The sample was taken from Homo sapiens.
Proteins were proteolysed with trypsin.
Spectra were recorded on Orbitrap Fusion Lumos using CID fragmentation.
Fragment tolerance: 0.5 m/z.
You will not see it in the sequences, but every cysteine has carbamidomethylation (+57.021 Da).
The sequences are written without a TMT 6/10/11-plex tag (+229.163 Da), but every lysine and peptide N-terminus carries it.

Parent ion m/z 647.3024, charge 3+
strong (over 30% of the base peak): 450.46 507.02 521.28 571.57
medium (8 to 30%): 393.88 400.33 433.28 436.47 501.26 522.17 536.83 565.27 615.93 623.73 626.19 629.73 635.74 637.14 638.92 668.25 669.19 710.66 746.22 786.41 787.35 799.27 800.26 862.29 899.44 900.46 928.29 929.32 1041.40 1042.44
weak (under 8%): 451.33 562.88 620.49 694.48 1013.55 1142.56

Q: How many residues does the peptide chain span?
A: A total of 15 residues.

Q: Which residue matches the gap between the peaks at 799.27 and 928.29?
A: Measured gap 129.02 versus residue mass 129.04: a match to glutamate (E).

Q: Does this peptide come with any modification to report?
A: Yes, it has oxidation on M11.

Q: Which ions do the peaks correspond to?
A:
450.46: b7++
507.02: b8++
571.57: b9++
521.28: y4 or y8++
928.29: y7
710.66: b11++
799.27: y6
393.88: b6++
899.44: b7
786.41: b6
668.25: y5
1041.40: y8
637.14: b10++
400.33: y6++

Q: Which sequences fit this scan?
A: GEAGQNLLEMM[Oxidation]ACDR, 90% or GEAGQNLLEM[Oxidation]MACDR, 10%
These differ only in where the modification sits.